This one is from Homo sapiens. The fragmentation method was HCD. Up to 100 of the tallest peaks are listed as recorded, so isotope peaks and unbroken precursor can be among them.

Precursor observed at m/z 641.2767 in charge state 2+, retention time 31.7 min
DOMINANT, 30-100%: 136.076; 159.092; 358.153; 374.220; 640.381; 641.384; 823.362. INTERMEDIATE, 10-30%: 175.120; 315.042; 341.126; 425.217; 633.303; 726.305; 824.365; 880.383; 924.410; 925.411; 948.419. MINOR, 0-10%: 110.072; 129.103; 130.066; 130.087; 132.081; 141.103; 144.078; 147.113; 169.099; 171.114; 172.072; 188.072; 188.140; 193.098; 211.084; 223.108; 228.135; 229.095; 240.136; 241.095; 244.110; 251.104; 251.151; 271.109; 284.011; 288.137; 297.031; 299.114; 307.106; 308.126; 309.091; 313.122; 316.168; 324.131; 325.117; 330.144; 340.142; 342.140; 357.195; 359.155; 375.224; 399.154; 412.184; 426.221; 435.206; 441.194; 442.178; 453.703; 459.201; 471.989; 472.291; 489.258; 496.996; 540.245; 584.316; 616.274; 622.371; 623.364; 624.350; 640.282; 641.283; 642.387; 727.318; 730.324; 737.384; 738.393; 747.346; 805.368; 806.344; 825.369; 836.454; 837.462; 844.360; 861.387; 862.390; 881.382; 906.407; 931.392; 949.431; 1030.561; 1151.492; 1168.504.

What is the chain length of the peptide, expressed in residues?
Residues: 11.

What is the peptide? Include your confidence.
NGWTPGEDSYR
Certainty: good, 90%
Close rivals: none

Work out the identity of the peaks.
136.076 Y immonium
144.078 a2
159.092 W immonium
172.072 b2
175.120 y1
223.108 int. SY-CO
244.110 int. GW
251.104 int. SY
288.137 int. WT
340.142 b3-H2O
341.126 b3-NH3
358.153 b3
359.155 b3 13C
399.154 int. PGED
412.184 y7++
425.217 y3
426.221 y3 13C
441.194 b4-H2O
442.178 b4-NH3
453.703 y8-H2O++
459.201 b4
540.245 y4
641.283 prec++
726.305 y6
823.362 y7
824.365 y7 13C
825.369 y7 13C2
906.407 y8-H2O
924.410 y8
925.411 y8 13C

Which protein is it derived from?
Neuropilin-1 (NRP1, O14786), residues 313 to 323.

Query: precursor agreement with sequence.
The expected m/z is 641.2784, making the error -2.6 ppm.